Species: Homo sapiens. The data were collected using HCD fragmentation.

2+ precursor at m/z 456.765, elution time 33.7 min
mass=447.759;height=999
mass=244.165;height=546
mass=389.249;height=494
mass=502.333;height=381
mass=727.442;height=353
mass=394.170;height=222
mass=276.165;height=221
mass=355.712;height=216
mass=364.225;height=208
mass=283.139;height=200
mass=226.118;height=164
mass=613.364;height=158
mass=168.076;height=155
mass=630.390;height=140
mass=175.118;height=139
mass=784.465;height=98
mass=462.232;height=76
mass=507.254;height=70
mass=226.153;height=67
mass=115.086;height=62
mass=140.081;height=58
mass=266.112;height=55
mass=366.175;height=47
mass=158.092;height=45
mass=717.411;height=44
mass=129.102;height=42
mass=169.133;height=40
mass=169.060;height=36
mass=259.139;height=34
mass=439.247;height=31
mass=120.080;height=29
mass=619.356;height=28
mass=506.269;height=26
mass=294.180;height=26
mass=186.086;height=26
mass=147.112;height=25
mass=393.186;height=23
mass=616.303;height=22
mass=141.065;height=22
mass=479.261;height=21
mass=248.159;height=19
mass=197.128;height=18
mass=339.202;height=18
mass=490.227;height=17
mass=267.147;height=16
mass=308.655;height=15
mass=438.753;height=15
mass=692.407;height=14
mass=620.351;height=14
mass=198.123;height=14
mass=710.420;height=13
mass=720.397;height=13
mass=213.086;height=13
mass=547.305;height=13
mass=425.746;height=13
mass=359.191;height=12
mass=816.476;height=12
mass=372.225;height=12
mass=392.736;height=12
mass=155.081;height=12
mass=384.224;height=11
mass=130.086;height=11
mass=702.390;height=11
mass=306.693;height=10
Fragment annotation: [(175.118, "y1 +R"), (276.165, "y2 +T"), (389.249, "y3 +L"), (502.333, "y4 +L"), (630.390, "y5 +Q"), (727.442, "y6 +P"), (364.225, "y6^2"), (784.465, "y7 +G"), (392.736, "y7^2"), (186.086, "b2 +QG"), (283.139, "b3 +P"), (259.139, "y2-NH3"), (372.225, "y3-NH3"), (613.364, "y5-NH3"), (306.693, "y5-H2O^2"), (710.420, "y6-NH3"), (355.712, "y6-NH3^2"), (384.224, "y7-NH3^2"), (168.076, "b2-H2O"), (169.060, "b2-NH3"), (266.112, "b3-NH3"), (393.186, "b4-H2O"), (394.170, "b4-NH3"), (506.269, "b5-H2O"), (507.254, "b5-NH3"), (619.356, "b6-H2O"), (720.397, "b7-H2O"), (158.092, "a2"), (447.759, "p-H2O^2"), (155.081, "int(GP)"), (198.123, "int(PQ-CO)"), (226.118, "int(PQ)"), (339.202, "int(PQL)")]
Rank 1: QGPQLLTR (firm, 99%)
Monoisotopic mass: 911.5189 Da | Share of listed intensity explained: 77% | Taxon: Homo sapiens | Observed mass: 911.515 Da | Order not shown by the fragments: none